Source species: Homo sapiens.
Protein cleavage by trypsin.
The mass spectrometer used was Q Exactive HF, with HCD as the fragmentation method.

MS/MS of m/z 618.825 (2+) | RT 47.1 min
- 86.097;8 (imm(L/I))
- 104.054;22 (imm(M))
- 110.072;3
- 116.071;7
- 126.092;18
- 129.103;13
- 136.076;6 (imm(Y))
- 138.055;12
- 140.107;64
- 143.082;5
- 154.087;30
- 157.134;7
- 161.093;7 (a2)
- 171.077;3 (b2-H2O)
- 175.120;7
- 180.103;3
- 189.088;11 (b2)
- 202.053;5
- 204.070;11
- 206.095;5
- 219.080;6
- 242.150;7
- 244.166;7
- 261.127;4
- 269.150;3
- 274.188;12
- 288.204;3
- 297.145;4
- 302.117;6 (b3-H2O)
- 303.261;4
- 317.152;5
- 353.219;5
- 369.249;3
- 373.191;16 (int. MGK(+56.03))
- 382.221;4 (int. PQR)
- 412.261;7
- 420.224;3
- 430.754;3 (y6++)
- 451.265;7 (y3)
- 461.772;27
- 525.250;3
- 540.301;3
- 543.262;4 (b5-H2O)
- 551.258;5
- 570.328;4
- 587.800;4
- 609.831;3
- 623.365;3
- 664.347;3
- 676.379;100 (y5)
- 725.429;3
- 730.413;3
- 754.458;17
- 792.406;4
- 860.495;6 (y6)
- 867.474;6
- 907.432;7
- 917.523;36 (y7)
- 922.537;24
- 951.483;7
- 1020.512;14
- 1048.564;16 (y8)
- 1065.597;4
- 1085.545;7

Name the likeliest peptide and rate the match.
STMGK(+56.03)PQRLY (prob. 0.90)

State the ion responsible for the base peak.
Ion y5 is the peak at m/z 676.379: the last 5 residues (PQRLY), charge 1+.

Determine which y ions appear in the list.
y3, y5, y6, y7 and y8.

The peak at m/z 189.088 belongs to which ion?
The ion b2 gives the peak at m/z 189.088; it corresponds to the first 2 residues (ST), charge 1+.

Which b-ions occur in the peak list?
b2.